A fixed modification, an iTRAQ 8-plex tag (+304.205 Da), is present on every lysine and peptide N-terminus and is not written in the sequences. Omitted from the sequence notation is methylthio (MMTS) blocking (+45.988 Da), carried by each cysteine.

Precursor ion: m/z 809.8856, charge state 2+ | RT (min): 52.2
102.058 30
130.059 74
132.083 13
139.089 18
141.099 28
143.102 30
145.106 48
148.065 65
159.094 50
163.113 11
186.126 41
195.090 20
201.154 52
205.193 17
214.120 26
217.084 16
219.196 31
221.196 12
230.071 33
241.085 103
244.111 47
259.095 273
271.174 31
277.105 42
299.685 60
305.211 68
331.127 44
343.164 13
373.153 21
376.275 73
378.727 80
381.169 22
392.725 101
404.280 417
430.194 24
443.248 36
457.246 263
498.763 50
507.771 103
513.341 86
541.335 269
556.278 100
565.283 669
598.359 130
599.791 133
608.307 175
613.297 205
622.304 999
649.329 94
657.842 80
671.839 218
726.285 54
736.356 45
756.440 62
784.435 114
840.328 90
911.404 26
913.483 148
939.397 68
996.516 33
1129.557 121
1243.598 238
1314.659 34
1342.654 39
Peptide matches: {"VHGWETDNVEE": 0.99}
Elemental formula: C63[13C]7H103N18[15N]O25
Calculated monoisotopic mass: 1617.7578 Da
Bond coverage: 10 of 10
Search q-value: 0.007
Measured neutral mass: 1617.757 Da
Peptide ends: one end was not made by the enzyme
Ion assignments:
- 277.105: y2
- 404.280: b1
- 541.335: b2
- 598.359: b3
- 784.435: b4
- 913.483: b5
- 457.246: b5++
- 507.771: b6++
- 1129.557: b7
- 565.283: b7++
- 1243.598: b8
- 622.304: b8++
- 1342.654: b9
- 671.839: b9++
- 736.356: b10++
- 259.095: y2-H2O
- 996.516: b6-H2O
- 498.763: b6-H2O++
- 556.278: b7-H2O++
- 613.297: b8-H2O++
- 513.341: a2
- 756.440: a4
- 214.120: int NV
- 217.084: int TD
- 331.127: int TDN
- 343.164: int NVE
- 373.153: int GWE
- 381.169: int HGW
- 430.194: int TDNV
- 159.094: imm(W)
- 305.211: intact tag

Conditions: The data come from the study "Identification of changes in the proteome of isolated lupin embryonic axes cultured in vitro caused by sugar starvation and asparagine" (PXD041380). The study's record names Lupinus albus and Lupinus mutabilis. The sample: material: embryonic axes; time: 96 h in vitro culture; medium: Heller medium. Digestion was done with trypsin. Spectrometer: Q Exactive.